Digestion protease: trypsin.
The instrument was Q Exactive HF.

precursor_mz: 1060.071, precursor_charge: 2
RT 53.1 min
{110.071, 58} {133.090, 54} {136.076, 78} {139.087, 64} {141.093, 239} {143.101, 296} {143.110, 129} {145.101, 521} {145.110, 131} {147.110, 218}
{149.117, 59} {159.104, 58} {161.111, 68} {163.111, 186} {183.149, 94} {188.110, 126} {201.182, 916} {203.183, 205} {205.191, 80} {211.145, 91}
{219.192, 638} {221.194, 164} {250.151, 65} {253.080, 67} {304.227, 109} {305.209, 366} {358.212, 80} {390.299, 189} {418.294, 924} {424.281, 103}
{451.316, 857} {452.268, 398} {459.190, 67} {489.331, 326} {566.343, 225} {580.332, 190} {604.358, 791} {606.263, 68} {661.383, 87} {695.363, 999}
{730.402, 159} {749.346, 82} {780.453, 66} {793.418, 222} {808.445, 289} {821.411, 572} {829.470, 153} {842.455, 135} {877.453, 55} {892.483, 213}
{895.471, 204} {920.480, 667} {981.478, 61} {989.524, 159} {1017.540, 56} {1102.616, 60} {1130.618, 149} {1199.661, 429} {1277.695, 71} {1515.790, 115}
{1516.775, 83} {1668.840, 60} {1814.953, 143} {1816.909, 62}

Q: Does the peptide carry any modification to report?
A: Yes, it has an iTRAQ 8-plex tag on the N-terminus, carbamidomethylation on C5 and an iTRAQ 8-plex tag on K13.

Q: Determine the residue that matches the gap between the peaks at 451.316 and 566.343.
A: A gap of 115.027 fits aspartate (D), residue mass 115.027.

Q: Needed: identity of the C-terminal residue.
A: It is lysine (K).

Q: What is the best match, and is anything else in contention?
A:
1. [+304.2054]-LADGC[+57.0215]VPIFFEDK[+304.2054] (prob. 99%)

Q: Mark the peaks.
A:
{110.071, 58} [none] {133.090, 54} [none] {136.076, 78} [none] {139.087, 64} [none] {141.093, 239} [none] {143.101, 296} [none] {143.110, 129} [none] {145.101, 521} [none] {145.110, 131} [none] {147.110, 218} [none]
{149.117, 59} [none] {159.104, 58} [none] {161.111, 68} [none] {163.111, 186} [none] {183.149, 94} [int PI-CO] {188.110, 126} [none] {201.182, 916} [none] {203.183, 205} [none] {205.191, 80} [none] {211.145, 91} [int PI]
{219.192, 638} [none] {221.194, 164} [none] {250.151, 65} [none] {253.080, 67} [none] {304.227, 109} [none] {305.209, 366} [none] {358.212, 80} [int PIF] {390.299, 189} [a1] {418.294, 924} [b1] {424.281, 103} [none]
{451.316, 857} [y1] {452.268, 398} [none] {459.190, 67} [none] {489.331, 326} [b2] {566.343, 225} [y2] {580.332, 190} [none] {604.358, 791} [b3] {606.263, 68} [none] {661.383, 87} [b4] {695.363, 999} [none]
{730.402, 159} [none] {749.346, 82} [int PIFFED] {780.453, 66} [none] {793.418, 222} [a5] {808.445, 289} [none] {821.411, 572} [b5] {829.470, 153} [none] {842.455, 135} [y4] {877.453, 55} [none] {892.483, 213} [a6]
{895.471, 204} [none] {920.480, 667} [b6] {981.478, 61} [none] {989.524, 159} [y5] {1017.540, 56} [b7] {1102.616, 60} [y6] {1130.618, 149} [b8] {1199.661, 429} [y7] {1277.695, 71} [b9] {1515.790, 115} [y10]
{1516.775, 83} [none] {1668.840, 60} [b12] {1814.953, 143} [none] {1816.909, 62} [none]